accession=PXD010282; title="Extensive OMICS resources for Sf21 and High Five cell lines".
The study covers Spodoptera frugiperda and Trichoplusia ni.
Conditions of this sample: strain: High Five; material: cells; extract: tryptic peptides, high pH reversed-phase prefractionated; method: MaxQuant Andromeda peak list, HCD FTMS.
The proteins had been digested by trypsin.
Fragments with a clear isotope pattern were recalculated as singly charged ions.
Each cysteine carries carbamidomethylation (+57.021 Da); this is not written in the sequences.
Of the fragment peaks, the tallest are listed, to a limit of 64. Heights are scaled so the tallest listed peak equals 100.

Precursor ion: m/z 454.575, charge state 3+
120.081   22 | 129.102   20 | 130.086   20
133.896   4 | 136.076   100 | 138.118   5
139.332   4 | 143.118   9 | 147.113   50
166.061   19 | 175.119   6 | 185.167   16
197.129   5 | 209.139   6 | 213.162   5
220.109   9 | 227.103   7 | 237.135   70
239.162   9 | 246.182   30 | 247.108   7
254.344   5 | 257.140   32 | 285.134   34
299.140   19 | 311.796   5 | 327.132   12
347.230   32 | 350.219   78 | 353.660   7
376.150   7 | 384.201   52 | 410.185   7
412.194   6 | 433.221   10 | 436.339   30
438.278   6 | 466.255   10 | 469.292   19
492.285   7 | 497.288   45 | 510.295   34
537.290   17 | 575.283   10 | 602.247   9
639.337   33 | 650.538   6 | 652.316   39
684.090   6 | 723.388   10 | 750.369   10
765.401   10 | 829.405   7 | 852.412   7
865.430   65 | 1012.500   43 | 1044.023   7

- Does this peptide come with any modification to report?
  No reportable modification.

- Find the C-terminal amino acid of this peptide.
  Lysine (K)

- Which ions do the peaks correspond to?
  147.113 y1
246.182 y2
347.230 y3
510.295 y4
639.337 y5
865.430 y7
433.221 y7 2+
1012.500 y8
575.283 y9 2+
213.162 b2
350.219 b3
497.288 b4
723.388 b6
129.102 y1-H2O
130.086 y1-NH3
492.285 y4-H2O
750.369 y6-H2O
185.167 a2
469.292 a4
209.139 int. VH-CO
227.103 int. PE
237.135 int. VH
257.140 int. HF-CO
285.134 int. HF
384.201 int. VHF
120.081 immonium F
136.076 immonium Y

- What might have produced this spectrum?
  {"IVHFPEEYTVK": "very strong"}

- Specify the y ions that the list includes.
  y1, y2, y3, y4, y5, y7, y8 and y9.

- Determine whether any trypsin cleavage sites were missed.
  No missed sites.